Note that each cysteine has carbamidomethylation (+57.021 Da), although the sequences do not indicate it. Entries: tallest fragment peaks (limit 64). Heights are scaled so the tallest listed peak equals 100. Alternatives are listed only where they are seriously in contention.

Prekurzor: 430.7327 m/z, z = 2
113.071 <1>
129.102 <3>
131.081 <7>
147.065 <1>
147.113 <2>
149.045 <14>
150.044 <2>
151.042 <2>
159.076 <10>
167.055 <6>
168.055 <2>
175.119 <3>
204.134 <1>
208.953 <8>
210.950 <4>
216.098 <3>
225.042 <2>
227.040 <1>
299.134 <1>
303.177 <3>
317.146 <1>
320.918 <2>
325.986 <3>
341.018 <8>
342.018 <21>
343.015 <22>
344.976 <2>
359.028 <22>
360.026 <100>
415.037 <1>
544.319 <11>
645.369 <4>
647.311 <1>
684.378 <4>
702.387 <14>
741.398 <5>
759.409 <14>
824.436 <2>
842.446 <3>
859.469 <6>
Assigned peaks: a2 (131.081); b2 (159.076); y1 (175.119); b3 (216.098); b4-H2O (299.134); y2 (303.177); b4 (317.146); y4 (544.319); y5 (645.369); y6-H2O (684.378); y6 (702.387); y7-H2O (741.398); y7 (759.409)
Putative IDs: {"TGGTIQQR": "99%"}
Elemental formula: C34H61N13O13 | Theoretical neutral mass: 859.4512 Da | Matched intensity: 25% | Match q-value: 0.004 | Neutral mass: 859.451 Da | Order not fixed by the main ion series: I5-Q6

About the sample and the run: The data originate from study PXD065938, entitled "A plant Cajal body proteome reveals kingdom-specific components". Derived from Nicotiana benthamiana. The protease used was trypsin. Multiply charged fragments may be listed at their singly charged m/z, since the data were charge-deconvoluted.